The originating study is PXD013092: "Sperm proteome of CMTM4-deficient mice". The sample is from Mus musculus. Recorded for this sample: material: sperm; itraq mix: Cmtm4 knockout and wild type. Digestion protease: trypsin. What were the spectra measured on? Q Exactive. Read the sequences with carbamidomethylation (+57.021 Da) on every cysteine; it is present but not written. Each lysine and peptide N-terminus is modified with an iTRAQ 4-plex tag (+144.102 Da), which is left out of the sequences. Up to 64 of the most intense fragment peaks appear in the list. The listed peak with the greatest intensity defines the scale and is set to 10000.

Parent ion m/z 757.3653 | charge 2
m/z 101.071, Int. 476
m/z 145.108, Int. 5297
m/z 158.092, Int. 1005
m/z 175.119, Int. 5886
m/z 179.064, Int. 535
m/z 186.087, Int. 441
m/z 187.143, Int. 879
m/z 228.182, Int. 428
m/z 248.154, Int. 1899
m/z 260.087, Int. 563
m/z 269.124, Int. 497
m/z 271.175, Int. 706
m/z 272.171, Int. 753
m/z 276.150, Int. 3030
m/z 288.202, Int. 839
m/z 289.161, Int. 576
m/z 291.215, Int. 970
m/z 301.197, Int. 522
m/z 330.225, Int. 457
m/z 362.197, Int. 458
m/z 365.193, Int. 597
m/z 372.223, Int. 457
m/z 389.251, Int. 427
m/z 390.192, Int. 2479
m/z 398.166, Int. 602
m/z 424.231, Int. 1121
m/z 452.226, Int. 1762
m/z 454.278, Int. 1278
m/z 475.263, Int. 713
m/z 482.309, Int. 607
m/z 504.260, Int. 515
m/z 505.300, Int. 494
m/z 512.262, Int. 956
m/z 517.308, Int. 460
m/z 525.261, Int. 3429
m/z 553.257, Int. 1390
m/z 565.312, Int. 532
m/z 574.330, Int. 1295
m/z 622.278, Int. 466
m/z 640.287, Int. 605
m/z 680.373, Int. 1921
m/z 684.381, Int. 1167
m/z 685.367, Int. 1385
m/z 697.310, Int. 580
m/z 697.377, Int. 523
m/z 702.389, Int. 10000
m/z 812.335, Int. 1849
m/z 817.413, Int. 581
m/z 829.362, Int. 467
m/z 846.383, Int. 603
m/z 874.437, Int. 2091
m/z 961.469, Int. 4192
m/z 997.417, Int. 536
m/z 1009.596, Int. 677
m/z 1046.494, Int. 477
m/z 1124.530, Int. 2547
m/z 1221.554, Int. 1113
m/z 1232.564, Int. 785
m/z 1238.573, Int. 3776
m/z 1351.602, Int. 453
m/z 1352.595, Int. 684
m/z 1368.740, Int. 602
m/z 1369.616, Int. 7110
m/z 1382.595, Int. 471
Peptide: MNYSGDQGQTIR, firm
Modified residues: only the fixed ones
Elemental formula: C59[13C]3H100N19[15N]O22S
Calculated mass: 1512.7113 Da
Error: +3.1 ppm
Share of listed intensity explained: 68%
Bonds covered: 11 of 11
Neutral mass: 1512.716 Da
Stretches of unproven order: none
Ion assignments:
ion	m/z
Q immonium	101.071
whole tag	145.108
y1-NH3	158.092
y1	175.119
int(QG)	186.087
a1	248.154
int(SGD)	260.087
y2-NH3	271.175
b1	276.150
y2	288.202
a2	362.197
y3-NH3	372.223
y3	389.251
b2	390.192
y4	517.308
a3	525.261
b3	553.257
y5	574.330
b4-H2O	622.278
b4	640.287
y6-H2O	684.381
y6-NH3	685.367
b5	697.310
y6	702.389
b6	812.335
y7	817.413
y8	874.437
y9	961.469
b8	997.417
y10	1124.530
y11-NH3	1221.554
y11	1238.573